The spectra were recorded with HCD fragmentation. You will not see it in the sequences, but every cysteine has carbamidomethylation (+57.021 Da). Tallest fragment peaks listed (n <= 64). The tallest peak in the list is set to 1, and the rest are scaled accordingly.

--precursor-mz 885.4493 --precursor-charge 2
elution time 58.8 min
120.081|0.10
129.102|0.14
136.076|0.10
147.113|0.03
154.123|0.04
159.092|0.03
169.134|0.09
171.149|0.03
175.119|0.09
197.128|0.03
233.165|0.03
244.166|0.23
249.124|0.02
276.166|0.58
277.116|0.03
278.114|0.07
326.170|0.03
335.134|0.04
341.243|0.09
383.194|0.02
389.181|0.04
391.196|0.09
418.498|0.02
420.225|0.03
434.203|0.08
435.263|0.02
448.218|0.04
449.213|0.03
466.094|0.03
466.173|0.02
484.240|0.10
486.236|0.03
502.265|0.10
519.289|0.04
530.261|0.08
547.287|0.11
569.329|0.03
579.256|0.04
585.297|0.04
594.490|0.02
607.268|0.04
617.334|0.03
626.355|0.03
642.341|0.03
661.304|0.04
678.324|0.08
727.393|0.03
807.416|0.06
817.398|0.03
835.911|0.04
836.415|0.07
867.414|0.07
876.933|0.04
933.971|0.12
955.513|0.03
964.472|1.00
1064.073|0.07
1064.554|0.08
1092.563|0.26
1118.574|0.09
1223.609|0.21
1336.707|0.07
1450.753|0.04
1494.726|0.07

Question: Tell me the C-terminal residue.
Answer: Residue: arginine (R).

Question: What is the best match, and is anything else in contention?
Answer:
- VGYNLMKPFLSEDTR	99%

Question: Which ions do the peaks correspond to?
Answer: 964.472 y8, 276.166 y2, 1092.563 y9, 1223.609 y10, 129.102 a2, 547.287 b5, 136.076 imm Y, 120.081 imm F, 175.119 y1, 391.196 y3, 678.324 b6, 434.203 b4, 530.261 b5-NH3, 1494.726 b13, 278.114 internal-YN, 867.414 y7, 836.415 y14²⁺ 13C, 1336.707 y11, 448.218 internal-GYNL, 519.289 a5, 661.304 b6-NH3, 835.911 y14²⁺, 876.933 precursor-NH3²⁺, 335.134 internal-GYN, 607.268 y5, 1450.753 y12

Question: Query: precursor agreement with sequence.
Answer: Theoretical m/z 885.4482; mass error +1.3 ppm.

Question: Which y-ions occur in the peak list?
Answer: y1, y2, y3, y5, y7, y8, y9, y10, y11, y12 and y14.

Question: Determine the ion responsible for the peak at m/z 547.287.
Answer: The peak at m/z 547.287 comes from b5, that is, the first 5 residues (VGYNL), charge 1+.

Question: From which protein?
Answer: SEC14-like protein 3 (SEC14L3, Q9UDX4), residues 200 to 214.